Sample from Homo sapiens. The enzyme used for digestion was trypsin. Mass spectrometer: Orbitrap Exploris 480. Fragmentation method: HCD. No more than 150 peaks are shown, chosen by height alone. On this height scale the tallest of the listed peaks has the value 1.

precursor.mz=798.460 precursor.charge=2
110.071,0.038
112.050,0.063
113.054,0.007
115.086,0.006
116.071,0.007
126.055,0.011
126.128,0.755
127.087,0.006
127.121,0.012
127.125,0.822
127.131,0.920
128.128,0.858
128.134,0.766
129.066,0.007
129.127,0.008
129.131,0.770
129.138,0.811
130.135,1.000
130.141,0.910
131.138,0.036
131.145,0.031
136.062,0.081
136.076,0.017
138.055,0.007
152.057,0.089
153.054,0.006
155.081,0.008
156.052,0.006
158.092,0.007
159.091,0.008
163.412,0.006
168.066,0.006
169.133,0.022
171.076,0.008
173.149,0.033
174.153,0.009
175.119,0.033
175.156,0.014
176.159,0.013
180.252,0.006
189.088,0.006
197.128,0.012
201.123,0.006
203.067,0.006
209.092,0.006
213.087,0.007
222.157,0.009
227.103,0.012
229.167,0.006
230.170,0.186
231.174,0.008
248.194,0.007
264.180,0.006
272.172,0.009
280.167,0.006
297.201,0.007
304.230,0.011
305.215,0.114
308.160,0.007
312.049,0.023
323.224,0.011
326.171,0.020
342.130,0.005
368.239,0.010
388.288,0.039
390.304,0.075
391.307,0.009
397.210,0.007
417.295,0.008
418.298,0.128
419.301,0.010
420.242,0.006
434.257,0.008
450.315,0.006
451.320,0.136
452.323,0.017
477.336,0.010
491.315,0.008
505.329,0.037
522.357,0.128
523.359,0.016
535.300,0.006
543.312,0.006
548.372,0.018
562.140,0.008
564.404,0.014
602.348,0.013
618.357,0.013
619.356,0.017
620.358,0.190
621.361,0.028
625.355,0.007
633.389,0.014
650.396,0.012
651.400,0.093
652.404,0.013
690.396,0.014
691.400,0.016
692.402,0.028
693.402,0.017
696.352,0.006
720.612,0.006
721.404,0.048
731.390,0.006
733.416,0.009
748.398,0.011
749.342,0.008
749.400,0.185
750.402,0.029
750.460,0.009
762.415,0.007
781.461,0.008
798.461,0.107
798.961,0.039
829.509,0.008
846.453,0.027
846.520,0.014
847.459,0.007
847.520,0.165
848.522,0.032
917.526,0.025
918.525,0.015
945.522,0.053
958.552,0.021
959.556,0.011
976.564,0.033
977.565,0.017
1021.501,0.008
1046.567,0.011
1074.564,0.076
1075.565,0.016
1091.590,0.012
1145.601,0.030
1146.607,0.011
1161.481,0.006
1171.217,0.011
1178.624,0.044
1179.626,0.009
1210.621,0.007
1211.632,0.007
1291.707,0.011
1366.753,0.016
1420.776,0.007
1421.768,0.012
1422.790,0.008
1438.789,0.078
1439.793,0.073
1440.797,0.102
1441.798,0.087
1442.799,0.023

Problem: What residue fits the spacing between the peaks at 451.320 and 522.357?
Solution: Gap: 71.037 | Match: alanine (A) | Residue mass: 71.037

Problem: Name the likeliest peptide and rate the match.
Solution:
  (+304.21)-LSDEPVEAK(+304.21) | 99%

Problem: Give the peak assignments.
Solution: reporter ion 126.128; reporter ion 127.121; reporter ion 127.125; reporter ion 127.131; reporter ion 128.128; reporter ion 128.134; reporter ion 129.127; reporter ion 129.131; reporter ion 129.138; reporter ion 130.135; reporter ion 130.141; reporter ion 131.138; reporter ion 131.145; internal-PV-CO 169.133; internal-PV 197.128; internal-SD 203.067; internal-EP-H2O 209.092; internal-EP 227.103; whole tag 305.215; internal-EPV-H2O 308.160; internal-EPV 326.171; internal-DEP 342.130; a1 390.304; a1 M+1 391.307; internal-PVEA 397.210; b1 418.298; b1 M+1 419.301; y1 451.320; y1 M+1 452.323; a2 477.336; b2 505.329; y2 522.357; y2 M+1 523.359; b3-H2O 602.348; b3 620.358; b3 M+1 621.361; y3-H2O 633.389; y3 651.400; y3 M+1 652.404; a4 721.404; b4-H2O 731.390; b4 749.400; b4 M+1 750.402; prec++ 798.461; prec++ M+1 798.961; y5-H2O 829.509; b5 846.453; b5 M+1 847.459; y5 847.520; y5 M+1 848.522; a6 917.526; a6 M+1 918.525; b6 945.522; y6-H2O 958.552; y6-H2O M+1 959.556; y6 976.564; y6 M+1 977.565; a7 1046.567; b7 1074.564; b7 M+1 1075.565; y7 1091.590; b8 1145.601; b8 M+1 1146.607; y8 1178.624; y8 M+1 1179.626

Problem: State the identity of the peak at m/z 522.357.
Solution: Ion: y2. m/z: 522.357. Corresponds to the last 2 residues (AK), charge 1+.

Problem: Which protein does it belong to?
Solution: Ribonuclease H2 subunit B (RNASEH2B, Q5TBB1), residues 251 to 259.

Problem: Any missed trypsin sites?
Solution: No, none.